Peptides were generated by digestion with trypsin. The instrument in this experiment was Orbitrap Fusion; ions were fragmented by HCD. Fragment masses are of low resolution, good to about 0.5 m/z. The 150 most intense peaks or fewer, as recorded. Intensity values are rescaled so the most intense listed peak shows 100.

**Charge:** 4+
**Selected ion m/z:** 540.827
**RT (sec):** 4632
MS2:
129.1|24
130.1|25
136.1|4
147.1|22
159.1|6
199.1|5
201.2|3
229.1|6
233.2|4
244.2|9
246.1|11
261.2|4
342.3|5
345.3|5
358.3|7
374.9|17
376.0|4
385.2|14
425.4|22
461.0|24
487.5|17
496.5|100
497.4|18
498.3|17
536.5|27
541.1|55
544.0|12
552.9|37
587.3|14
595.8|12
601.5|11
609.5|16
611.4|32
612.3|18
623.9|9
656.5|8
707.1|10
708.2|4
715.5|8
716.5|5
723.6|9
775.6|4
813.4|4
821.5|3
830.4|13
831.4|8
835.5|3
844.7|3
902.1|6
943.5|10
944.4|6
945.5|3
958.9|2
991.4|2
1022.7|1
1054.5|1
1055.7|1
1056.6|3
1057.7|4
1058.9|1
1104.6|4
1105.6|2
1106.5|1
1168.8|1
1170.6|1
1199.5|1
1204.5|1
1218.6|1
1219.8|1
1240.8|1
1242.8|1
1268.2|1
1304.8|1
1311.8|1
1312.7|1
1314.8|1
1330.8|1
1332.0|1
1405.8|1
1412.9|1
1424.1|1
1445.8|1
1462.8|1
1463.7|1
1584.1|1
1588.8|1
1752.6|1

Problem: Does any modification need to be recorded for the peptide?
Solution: Nope.

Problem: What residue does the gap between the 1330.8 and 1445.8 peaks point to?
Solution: The gap amounts to 115.0; the matching residue is aspartate (D) at residue mass 115.0.

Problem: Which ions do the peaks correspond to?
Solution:
147.1 → y1
246.1 → y2
587.3 → y5
715.5 → y6
358.3 → y6²⁺
830.4 → y7
943.5 → y8
1056.6 → y9
1240.8 → y11
1311.8 → y12
656.5 → y12²⁺
707.1 → y13²⁺
775.6 → y14²⁺
385.2 → b3
611.4 → b5
374.9 → b6²⁺
425.4 → b7²⁺
461.0 → b8²⁺
991.4 → b9
496.5 → b9²⁺
1104.6 → b10
552.9 → b10²⁺
609.5 → b11²⁺
1330.8 → b12
1445.8 → b13
723.6 → b13²⁺
844.7 → b15²⁺
601.5 → b16³⁺
130.1 → y1-NH3
229.1 → y2-NH3
342.3 → y3-NH3
813.4 → y7-NH3
487.5 → b9-H2O²⁺
544.0 → b10-H2O²⁺
835.5 → b15-H2O²⁺
821.5 → a7
129.1 → a1 or y1-H2O
536.5 → precursor-H2O⁴⁺
944.4 → y8 13C
1105.6 → b10 13C

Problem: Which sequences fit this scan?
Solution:
1. RLDLIHTAALLLDKNNLVK 99%

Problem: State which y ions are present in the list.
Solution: y1, y2, y5, y6, y7, y8, y9, y11, y12, y13 and y14.

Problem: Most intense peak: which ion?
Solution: That peak, m/z 496.5, is b9²⁺: the first 9 residues (RLDLIHTAA), charge 2+.

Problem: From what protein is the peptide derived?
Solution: U5 small nuclear ribonucleoprotein 200 kDa helicase (snrnp200.L, A0A8J1MMC2), residues 952 to 970 (not unique: other genes encoding it, 2).

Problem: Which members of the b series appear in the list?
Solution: b3, b5, b6, b7, b8, b9, b10, b11, b12, b13, b15 and b16.